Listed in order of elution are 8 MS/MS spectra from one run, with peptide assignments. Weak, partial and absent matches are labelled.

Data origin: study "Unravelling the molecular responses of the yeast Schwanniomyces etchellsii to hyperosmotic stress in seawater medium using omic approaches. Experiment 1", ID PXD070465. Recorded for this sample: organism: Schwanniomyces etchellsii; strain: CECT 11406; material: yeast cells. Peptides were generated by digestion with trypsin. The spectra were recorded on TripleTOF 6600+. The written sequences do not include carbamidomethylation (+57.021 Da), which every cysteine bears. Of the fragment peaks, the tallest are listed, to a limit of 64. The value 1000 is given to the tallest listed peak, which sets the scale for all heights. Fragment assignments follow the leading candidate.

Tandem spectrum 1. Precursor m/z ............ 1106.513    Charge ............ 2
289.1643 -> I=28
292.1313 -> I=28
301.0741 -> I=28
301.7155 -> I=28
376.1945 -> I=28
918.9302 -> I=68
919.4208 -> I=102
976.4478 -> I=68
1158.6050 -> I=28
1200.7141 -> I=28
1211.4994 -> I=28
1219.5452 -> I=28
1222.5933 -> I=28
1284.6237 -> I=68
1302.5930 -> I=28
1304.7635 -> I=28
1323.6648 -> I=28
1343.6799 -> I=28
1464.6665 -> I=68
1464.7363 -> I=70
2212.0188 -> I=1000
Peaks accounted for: 289.1643 [y2 +NR]; 1464.7363 [y13]; 918.9302 [y17^2]; 976.4478 [y18^2 +D]; 376.1945 [b3 +LFD]; 1211.4994 [b11]; 1284.6237 [y12-17]
Candidates:
1. LFDGAEDYGNEKEVGEGINR, fairly high, 90%

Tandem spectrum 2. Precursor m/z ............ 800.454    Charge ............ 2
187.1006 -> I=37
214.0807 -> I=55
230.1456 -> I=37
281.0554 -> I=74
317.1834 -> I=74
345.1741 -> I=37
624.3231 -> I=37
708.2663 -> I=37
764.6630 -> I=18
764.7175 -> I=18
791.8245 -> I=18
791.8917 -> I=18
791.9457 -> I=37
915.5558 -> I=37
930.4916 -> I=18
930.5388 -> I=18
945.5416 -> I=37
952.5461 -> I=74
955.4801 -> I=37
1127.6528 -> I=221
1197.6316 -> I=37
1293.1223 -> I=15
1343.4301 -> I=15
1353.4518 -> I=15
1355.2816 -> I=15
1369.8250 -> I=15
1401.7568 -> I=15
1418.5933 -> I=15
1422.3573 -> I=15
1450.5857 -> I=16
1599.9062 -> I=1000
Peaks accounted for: 915.5558 [y9]; 1127.6528 [y11 +PD]; 345.1741 [b4]; 214.0807 [b3-18]; 317.1834 [a4]; 791.9457 [parent-17^2]; 1599.9062 [parent]
Candidates:
1. SSGLKPDAVVLVATSR, low, 60%

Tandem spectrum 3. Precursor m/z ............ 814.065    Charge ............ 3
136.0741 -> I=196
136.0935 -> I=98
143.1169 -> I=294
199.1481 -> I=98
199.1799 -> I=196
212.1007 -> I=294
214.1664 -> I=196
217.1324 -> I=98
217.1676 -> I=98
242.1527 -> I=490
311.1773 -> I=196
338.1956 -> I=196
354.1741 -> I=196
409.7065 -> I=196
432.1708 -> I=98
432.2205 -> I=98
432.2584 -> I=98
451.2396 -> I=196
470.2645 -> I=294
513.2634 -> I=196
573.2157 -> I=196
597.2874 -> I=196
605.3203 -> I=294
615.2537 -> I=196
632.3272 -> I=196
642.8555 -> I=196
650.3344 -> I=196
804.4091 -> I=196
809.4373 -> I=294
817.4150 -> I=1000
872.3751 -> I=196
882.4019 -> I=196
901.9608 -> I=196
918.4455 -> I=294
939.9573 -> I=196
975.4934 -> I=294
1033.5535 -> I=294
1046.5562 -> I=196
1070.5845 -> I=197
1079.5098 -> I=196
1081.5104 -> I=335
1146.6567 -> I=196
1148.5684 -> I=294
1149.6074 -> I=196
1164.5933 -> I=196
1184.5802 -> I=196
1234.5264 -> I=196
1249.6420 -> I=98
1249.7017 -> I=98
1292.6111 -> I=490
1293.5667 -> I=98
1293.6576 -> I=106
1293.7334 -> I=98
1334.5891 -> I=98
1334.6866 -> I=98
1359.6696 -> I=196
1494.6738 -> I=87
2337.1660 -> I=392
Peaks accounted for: 605.3203 [y5]; 817.4150 [y7 +PD]; 918.4455 [y8 +T]; 1081.5104 [y9 +Y]; 1292.6111 [y11 +PN]; 1033.5535 [b9]; 1148.5684 [b10 +D]; 1359.6696 [b12 +PN]; 136.0741 [imm Y]
Candidates:
1. GGKYCILQIDPNYTPDTLESR, fairly high, 90%

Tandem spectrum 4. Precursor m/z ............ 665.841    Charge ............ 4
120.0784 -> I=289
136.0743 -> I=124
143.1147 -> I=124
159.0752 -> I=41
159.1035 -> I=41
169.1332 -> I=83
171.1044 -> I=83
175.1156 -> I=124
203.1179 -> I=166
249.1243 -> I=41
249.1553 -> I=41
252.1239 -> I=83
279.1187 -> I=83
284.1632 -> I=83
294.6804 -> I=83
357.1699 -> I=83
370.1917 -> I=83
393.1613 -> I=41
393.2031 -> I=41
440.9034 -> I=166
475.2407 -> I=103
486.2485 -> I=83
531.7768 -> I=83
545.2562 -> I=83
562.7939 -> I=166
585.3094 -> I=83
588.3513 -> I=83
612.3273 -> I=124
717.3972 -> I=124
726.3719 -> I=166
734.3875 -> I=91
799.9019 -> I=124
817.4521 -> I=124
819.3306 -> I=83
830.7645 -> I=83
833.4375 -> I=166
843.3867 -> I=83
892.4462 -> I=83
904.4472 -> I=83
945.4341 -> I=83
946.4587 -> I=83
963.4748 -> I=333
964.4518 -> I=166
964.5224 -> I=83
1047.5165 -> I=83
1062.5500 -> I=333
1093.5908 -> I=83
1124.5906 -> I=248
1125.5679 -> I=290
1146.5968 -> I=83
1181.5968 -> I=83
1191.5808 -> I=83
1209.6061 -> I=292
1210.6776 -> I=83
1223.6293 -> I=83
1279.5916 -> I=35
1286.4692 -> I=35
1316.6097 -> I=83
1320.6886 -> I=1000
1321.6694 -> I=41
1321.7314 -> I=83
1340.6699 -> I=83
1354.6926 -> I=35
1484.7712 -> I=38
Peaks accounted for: 175.1156 [y1 +R]; 588.3513 [y5]; 294.6804 [y5^2]; 817.4521 [y8 +TGA]; 1124.5906 [y11 +SGY]; 562.7939 [y11^2]; 1223.6293 [y12 +V]; 612.3273 [y12^2]; 1320.6886 [y13 +P]; 440.9034 [y13^3]; 726.3719 [y14^2 +M]; 799.9019 [y15^2 +F]; 830.7645 [y23^3]; 963.4748 [b9]; 1062.5500 [b10 +V]; 531.7768 [b10^2]; 1209.6061 [b11 +F]; 1340.6699 [b12 +M]; 946.4587 [b9-17]; 1191.5808 [b11-18]; 964.4518 [b18-17^2]; 159.0752 [internal TG]; 279.1187 [internal FM]; 284.1632 [internal PVS]; 475.2407 [internal VFMP]; 120.0784 [imm F]; 136.0743 [imm Y]
Candidates:
1. GIGYSKEDIVFMPVSGYTGAGLKDR, fairly high, 90%

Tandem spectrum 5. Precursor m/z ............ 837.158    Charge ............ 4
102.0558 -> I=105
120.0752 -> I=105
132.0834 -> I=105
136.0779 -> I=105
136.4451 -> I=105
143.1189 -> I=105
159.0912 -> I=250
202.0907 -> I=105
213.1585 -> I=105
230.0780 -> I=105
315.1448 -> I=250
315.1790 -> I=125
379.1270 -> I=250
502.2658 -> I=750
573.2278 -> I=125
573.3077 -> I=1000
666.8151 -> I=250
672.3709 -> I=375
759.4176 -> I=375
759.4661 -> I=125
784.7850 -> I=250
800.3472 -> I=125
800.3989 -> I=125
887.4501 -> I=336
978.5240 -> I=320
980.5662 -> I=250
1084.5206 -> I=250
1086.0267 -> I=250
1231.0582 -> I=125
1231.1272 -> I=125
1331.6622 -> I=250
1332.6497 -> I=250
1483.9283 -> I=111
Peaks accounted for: 502.2658 [y4]; 573.3077 [y5 +A]; 672.3709 [y6 +V]; 759.4176 [y7 +S]; 1331.6622 [b11]; 1084.5206 [b19^2]; 1332.6497 [y12-18]; 666.8151 [y12-18^2]; 102.0558 [imm E]; 136.0779 [imm Y]; 159.0912 [imm W]
Candidates:
1. LWNARPTTEFDFGKFNAGDYQQSVAAQQR, low, 60%

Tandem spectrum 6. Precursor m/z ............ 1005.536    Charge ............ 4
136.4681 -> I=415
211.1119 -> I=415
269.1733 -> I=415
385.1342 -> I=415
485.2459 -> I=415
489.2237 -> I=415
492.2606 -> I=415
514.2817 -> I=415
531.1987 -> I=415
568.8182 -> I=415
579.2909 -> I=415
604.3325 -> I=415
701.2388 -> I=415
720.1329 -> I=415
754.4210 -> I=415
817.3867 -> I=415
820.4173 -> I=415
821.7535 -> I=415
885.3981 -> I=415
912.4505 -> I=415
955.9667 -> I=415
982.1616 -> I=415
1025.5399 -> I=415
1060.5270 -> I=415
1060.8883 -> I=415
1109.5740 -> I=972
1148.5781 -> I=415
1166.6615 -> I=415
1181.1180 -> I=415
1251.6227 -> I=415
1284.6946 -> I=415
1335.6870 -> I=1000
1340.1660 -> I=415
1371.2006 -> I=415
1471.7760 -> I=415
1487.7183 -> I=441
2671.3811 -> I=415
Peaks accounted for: 1025.5399 [y17^2]; 1109.5740 [y19^2 +PA]; 1335.6870 [y25^2]; 1371.2006 [y26^2 +A]; 211.1119 [b2-17]
Candidates:
1. LNISDIALPAAGAAAPAAAAAPAEEEVKEEVEEKTIFAIK, low, 60%

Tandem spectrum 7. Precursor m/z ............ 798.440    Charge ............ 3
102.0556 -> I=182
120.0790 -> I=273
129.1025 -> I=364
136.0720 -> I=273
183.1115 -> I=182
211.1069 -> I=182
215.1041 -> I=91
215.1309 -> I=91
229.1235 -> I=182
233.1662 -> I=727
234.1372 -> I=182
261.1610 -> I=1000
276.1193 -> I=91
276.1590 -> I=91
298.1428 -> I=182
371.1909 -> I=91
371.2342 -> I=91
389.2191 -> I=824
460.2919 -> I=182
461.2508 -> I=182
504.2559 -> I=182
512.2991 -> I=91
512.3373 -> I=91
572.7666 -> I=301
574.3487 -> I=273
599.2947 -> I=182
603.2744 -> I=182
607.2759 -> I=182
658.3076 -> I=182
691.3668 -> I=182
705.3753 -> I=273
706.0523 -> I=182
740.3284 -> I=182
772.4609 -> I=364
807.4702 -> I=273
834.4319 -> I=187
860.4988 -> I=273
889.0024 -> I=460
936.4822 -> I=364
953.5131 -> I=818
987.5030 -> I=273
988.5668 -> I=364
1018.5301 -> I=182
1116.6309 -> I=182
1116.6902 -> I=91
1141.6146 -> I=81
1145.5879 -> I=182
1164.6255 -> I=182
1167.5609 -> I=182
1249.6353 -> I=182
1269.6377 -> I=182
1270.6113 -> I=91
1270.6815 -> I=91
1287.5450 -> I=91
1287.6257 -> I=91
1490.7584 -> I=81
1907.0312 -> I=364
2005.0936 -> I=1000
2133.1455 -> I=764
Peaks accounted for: 574.3487 [y6]; 860.4988 [y10]; 1116.6309 [y12 +KQ]; 807.4702 [y17^2]; 889.0024 [y18^2 +Y]; 953.5131 [y19^2 +E]; 2005.0936 [y20 +V]; 2133.1455 [y21 +Q]; 261.1610 [b2 +LF]; 389.2191 [b3 +Q]; 129.1025 [y1-18]; 233.1662 [a2]; 102.0556 [imm E]; 120.0790 [imm F]
Candidates:
1. LFQVEYALEAIKQGSAAVGIASK, fairly high, 90%

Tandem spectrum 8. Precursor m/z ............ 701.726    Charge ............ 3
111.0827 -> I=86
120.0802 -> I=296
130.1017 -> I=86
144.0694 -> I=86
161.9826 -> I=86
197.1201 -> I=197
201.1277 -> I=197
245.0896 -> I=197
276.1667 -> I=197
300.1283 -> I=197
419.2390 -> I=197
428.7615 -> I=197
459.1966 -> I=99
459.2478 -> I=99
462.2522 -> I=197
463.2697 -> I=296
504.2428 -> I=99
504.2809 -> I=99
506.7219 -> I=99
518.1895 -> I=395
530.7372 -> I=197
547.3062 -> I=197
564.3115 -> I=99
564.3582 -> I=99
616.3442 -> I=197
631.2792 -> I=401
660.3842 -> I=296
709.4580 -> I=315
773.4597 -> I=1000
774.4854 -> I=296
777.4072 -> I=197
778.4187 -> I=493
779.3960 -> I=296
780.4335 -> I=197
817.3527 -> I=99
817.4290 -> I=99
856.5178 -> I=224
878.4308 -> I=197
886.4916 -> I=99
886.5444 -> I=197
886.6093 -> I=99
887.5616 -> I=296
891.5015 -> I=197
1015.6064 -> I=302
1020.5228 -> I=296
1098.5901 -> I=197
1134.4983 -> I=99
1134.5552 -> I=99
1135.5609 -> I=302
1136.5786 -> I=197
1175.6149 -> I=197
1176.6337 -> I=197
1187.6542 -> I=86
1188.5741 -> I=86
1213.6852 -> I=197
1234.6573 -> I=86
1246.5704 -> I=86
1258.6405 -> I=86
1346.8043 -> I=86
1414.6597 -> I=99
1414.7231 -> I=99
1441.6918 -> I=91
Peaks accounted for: 777.4072 [y7]; 1134.5552 [y10 +DEI]; 709.4580 [b7]; 856.5178 [b8 +F]; 428.7615 [b8^2]; 1213.6852 [b11 +IDE]; 120.0802 [imm F]
Candidates:
1. KLAPSIVFIDEIDSLLSSR, fairly high, 90%